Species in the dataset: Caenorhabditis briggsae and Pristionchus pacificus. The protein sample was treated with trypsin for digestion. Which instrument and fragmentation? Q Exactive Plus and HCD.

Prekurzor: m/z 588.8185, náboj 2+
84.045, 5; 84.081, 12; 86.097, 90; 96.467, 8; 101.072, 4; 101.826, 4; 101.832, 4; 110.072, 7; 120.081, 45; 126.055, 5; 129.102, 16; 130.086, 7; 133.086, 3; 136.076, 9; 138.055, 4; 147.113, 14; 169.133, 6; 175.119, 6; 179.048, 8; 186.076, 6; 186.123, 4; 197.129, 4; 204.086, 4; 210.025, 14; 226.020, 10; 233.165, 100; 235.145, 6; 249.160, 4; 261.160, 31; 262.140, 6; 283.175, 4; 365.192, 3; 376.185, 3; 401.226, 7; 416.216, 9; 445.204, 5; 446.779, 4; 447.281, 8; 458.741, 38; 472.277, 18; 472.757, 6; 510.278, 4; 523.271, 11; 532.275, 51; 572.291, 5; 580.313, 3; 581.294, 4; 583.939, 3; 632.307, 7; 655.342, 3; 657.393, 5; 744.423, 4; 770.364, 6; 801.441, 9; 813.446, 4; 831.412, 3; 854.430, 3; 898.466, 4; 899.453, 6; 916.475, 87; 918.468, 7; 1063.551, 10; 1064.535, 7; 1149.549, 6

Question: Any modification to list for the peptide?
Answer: Yes, the following: deamidation on N3.

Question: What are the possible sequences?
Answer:
1. IFN(+0.98)GSGKPIDK: 0.99

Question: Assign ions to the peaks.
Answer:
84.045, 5 n/a; 84.081, 12 imm K-NH3; 86.097, 90 imm L/I; 96.467, 8 n/a; 101.072, 4 n/a; 101.826, 4 n/a; 101.832, 4 n/a; 110.072, 7 n/a; 120.081, 45 imm F; 126.055, 5 n/a; 129.102, 16 y1-H2O; 130.086, 7 y1-NH3; 133.086, 3 n/a; 136.076, 9 n/a; 138.055, 4 n/a; 147.113, 14 y1; 169.133, 6 n/a; 175.119, 6 n/a; 179.048, 8 n/a; 186.076, 6 n/a; 186.123, 4 internal GK; 197.129, 4 n/a; 204.086, 4 n/a; 210.025, 14 n/a; 226.020, 10 n/a; 233.165, 100 a2; 235.145, 6 n/a; 249.160, 4 n/a; 261.160, 31 b2; 262.140, 6 y2; 283.175, 4 internal GKP; 365.192, 3 n/a; 376.185, 3 b3; 401.226, 7 y8^2+; 416.216, 9 n/a; 445.204, 5 n/a; 446.779, 4 n/a; 447.281, 8 n/a; 458.741, 38 y9^2+; 472.277, 18 y4; 472.757, 6 n/a; 510.278, 4 n/a; 523.271, 11 y10-H2O^2+; 532.275, 51 y10^2+; 572.291, 5 n/a; 580.313, 3 n/a; 581.294, 4 n/a; 583.939, 3 n/a; 632.307, 7 n/a; 655.342, 3 n/a; 657.393, 5 y6; 744.423, 4 y7; 770.364, 6 n/a; 801.441, 9 y8; 813.446, 4 n/a; 831.412, 3 n/a; 854.430, 3 n/a; 898.466, 4 b9-NH3; 899.453, 6 y9-NH3; 916.475, 87 y9; 918.468, 7 n/a; 1063.551, 10 y10; 1064.535, 7 n/a; 1149.549, 6 n/a

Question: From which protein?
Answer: Probable V-type proton ATPase subunit B 1 (vha-12, Q619C0, Caenorhabditis briggsae), residues 113 to 123; number of other genes with the same peptide: 1.